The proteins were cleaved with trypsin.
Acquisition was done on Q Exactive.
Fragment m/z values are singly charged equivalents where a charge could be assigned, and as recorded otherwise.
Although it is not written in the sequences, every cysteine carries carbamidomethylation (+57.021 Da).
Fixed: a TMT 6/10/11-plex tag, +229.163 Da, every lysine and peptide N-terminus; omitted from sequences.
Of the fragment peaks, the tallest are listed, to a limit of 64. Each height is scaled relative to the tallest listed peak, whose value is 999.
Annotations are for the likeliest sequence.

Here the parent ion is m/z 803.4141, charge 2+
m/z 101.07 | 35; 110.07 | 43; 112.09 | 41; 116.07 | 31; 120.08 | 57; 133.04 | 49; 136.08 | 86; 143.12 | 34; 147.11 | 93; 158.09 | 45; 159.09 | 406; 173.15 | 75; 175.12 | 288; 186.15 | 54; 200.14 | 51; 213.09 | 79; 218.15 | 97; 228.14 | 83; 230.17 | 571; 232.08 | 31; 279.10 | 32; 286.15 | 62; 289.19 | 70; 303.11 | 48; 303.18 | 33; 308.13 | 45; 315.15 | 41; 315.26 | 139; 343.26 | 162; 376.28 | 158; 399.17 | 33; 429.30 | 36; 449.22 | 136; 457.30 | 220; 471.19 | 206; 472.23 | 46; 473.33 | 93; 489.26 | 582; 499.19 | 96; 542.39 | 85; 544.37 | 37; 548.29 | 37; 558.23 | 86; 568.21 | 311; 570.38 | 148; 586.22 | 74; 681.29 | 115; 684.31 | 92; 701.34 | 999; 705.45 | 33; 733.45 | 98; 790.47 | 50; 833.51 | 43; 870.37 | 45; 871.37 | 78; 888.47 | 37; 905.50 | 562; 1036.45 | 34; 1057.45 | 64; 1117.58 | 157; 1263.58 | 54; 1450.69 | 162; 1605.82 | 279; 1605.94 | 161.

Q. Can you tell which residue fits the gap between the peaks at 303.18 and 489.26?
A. The separation is 186.08, consistent with tryptophan (W) at residue mass 186.08.

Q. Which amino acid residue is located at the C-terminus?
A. R, that is, arginine.

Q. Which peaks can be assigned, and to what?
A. immonium Q = 101.07; immonium R-NH3 = 112.09; immonium Y = 136.08; y(1)-NH3+ = 158.09; immonium W = 159.09; y(1)+ = 175.12; internal NL-CO = 200.14; internal DP = 213.09; internal NL = 228.14; cleaved tag = 230.17; y(2)-NH3+ = 286.15; y(2)+ = 303.18; internal WQ = 315.15; a(1)+ = 315.26; b(1)+ = 343.26; internal PDW = 399.17; a(2)+ = 429.30; b(2)+ = 457.30; y(3)-NH3+ = 472.23; y(3)+ = 489.26; a(3)+ = 542.39; b(3)+ = 570.38; y(5)-NH3+ = 684.31; y(5)+ = 701.34; a(4)+ = 705.45; b(4)+ = 733.45; b(5)+ = 790.47; b(6)-NH3+ = 888.47; b(6)+ = 905.50; y(8)+ = 1036.45; b(8)+ = 1117.58; y(10)+ = 1263.58; precursor+ = 1605.82

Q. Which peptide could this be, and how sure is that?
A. LNLYGDPDWQR (0.99)